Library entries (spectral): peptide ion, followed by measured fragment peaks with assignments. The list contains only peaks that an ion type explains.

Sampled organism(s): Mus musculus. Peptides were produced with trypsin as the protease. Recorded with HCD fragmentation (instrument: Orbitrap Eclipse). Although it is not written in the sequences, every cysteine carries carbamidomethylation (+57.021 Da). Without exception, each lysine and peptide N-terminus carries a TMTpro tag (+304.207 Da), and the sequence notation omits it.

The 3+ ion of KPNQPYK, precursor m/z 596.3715
305.214	52	intact tag
340.161	11	int. PNQ
369.261	43	b1²⁺
451.319	100	y1
474.809	17	b3²⁺
538.838	31	b4²⁺
614.382	14	y2
709.520	11	a1
711.435	91	y3
737.516	34	b1
822.469	12	y4-NH3
1050.588	57	y6
Assignment confidence: probable

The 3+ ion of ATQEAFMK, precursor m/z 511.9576
120.081	63	immonium F
212.103	3	int. TQ-H2O
230.114	3	int. TQ
258.108	4	int. QE
305.214	14	intact tag
348.257	5	a1
376.251	42	b1
449.304	3	a2
451.320	100	y1
459.288	27	b2-H2O
477.299	39	b2
577.363	7	a3
582.360	72	y2
587.347	6	b3-H2O
605.358	64	b3
706.405	10	a4
717.374	3	b4-NH3
729.428	30	y3
734.400	60	b4
777.442	6	a5
800.465	6	y4
805.437	50	b5
952.505	5	b6
Assignment confidence: secure

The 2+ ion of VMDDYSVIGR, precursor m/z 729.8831
112.087	6	immonium R-NH3
136.076	17	immonium Y
158.092	13	y1-NH3
175.119	53	y1
215.114	10	y2-NH3
232.140	13	y2
251.102	5	int. YS
305.214	32	intact tag
328.198	12	y3-NH3
345.225	11	y3
362.102	10	int. MDD
376.288	17	a1
404.283	20	b1
444.293	7	y4
531.324	9	y5
535.324	5	b2
650.350	16	b3
676.376	6	y6-H2O
694.388	100	y6
765.377	29	b4
809.415	61	y7
924.445	9	y8
928.441	11	b5
997.462	14	b6-H2O
1015.473	13	b6
1055.484	16	y9
1114.541	6	b7
Assignment confidence: secure

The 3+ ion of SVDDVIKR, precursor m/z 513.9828
175.119	64	y1
305.214	23	intact tag
392.246	14	b1
410.290	100	y4²⁺
467.803	64	y5²⁺
491.314	11	b2
590.394	24	y2-NH3
606.341	39	b3
703.479	12	y3-NH3
721.368	100	b4
819.573	7	y4
820.436	34	b5
933.520	11	b6
Assignment confidence: secure

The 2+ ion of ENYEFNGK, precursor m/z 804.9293
136.075	17	immonium Y
278.113	9	int. NY
305.214	68	intact tag
406.262	35	a1
407.156	8	int. NYE
434.256	71	b1
451.319	40	y1
508.341	59	y2
520.304	10	a2
548.300	53	b2
622.384	53	y3
683.368	50	a3
711.362	49	b3
769.452	63	y4
812.411	34	a4
823.381	10	b4-NH3
840.404	100	b4
898.494	25	y5
959.476	12	a5
987.472	40	b5
1061.557	11	y6
1101.516	46	b6
1158.541	17	b7
1175.597	27	y7
Assignment confidence: secure

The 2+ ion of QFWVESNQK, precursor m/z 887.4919
305.214	81	intact tag
405.278	31	a1
433.273	100	b1
451.320	92	y1
552.345	37	a2
580.341	60	b2
693.422	20	y3
738.424	36	a3
766.419	61	b3
780.453	28	y4
837.488	14	a4
865.492	42	b4
909.489	18	y5
994.537	18	b5
Assignment confidence: secure